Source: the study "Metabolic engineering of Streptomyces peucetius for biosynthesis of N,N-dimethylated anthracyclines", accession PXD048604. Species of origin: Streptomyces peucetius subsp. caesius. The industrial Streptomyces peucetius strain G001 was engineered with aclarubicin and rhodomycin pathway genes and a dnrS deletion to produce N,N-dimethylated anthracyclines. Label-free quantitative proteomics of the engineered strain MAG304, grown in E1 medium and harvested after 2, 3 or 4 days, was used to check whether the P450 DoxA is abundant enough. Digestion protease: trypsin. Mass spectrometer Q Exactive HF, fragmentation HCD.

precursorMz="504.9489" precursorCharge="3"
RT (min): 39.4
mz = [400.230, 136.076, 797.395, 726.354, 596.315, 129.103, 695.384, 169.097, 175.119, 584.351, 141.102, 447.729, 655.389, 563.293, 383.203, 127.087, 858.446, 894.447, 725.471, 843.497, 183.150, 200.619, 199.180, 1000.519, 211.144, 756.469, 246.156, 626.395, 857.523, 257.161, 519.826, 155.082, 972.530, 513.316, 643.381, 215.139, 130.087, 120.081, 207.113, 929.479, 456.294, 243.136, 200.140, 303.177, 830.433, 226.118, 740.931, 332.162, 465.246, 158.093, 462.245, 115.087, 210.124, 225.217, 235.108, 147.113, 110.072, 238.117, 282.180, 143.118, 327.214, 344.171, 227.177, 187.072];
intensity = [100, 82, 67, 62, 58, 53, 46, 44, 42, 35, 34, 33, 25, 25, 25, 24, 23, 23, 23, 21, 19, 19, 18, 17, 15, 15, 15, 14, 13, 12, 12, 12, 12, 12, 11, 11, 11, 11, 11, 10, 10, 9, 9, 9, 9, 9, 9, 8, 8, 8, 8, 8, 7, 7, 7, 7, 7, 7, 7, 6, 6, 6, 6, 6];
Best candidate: AVRPGDVYAALPGAR - high, 99%
Theoretical neutral mass: 1511.8209 Da
Mass error: +2.6 ppm
Intensity explained: 52%
Cleavages seen: 10 of 14
Observed mass: 1511.825 Da
Stretches of unproven order: A1-R3, P4-D6
Ions assigned:
| m/z | ion |
|---|---|
| 175.119 | y(1) |
| 246.156 | y(2) |
| 303.177 | y(3) |
| 400.230 | y(4) |
| 200.619 | y(4)(2+) |
| 513.316 | y(5) |
| 257.161 | y(5)(2+) |
| 584.351 | y(6) |
| 655.389 | y(7) |
| 327.214 | b(3) |
| 596.315 | b(6) |
| 695.384 | b(7) |
| 858.446 | b(8) |
| 929.479 | b(9) |
| 465.246 | b(9)(2+) |
| 1000.519 | b(10) |
| 158.093 | y(1)-NH3 |
| 383.203 | y(4)-NH3 |
| 143.118 | a(2) |
| 972.530 | a(10) |
| 127.087 | PG-CO internal |
| 155.082 | PG internal |
| 183.150 | LP-CO internal |
| 207.113 | YA-CO internal |
| 211.144 | LP internal |
| 226.118 | PGA internal |
| 235.108 | YA internal |
| 282.180 | ALP internal |
| 136.076 | Y immonium |